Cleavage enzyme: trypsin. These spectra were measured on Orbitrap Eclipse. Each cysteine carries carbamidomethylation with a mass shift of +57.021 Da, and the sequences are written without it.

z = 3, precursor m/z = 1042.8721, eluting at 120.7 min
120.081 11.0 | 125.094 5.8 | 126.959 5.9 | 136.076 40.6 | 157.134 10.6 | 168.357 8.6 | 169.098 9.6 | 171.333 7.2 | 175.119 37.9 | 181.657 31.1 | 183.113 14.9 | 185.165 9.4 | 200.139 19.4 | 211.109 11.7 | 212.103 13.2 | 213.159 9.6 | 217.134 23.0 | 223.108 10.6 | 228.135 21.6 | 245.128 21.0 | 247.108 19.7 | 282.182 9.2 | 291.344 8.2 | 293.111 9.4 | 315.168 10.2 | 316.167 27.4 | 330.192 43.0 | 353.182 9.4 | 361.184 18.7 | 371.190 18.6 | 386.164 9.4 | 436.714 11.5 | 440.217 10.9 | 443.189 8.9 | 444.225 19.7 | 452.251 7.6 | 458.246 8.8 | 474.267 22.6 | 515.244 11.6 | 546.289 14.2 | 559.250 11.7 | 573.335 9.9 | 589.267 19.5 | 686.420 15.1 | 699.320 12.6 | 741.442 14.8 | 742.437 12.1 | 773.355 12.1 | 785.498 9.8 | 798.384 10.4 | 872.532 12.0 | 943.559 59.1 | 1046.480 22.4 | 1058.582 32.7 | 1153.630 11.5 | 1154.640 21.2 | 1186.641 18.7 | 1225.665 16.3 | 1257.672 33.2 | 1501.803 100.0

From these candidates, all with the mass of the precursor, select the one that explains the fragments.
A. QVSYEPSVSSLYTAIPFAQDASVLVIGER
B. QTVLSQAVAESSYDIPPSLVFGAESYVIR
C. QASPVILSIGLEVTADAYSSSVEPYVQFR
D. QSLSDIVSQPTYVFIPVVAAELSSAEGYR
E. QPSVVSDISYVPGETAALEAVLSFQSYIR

A, i.e. QVSYEPSVSSLYTAIPFAQDASVLVIGER. The matched b and y ions number 14 for A, 1 for B, 1 for C, 1 for D and 1 for E.

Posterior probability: 99%
Identified fragments:
immonium F 120.081
immonium Y 136.076
y1 175.119
internal-VL-28 185.165
a2 200.139
b2-17 211.109
internal-VL 213.159
internal-PF-28 217.134
b2 228.135
internal-PF 245.128
internal-AIP 282.182
internal-YE 293.111
b3 315.168
internal-PFA 316.167
y3 361.184
internal-PSVS 371.190
internal-PFAQ 444.225
y4 474.267
internal-PFAQD 559.250
y5 573.335
b5-18 589.267
y6 686.420
b7-18 773.355
y7 785.498
y8 872.532
y9 943.559
b10-18 1046.480
y10 1058.582
y11 1186.641
y12 1257.672
y14 1501.803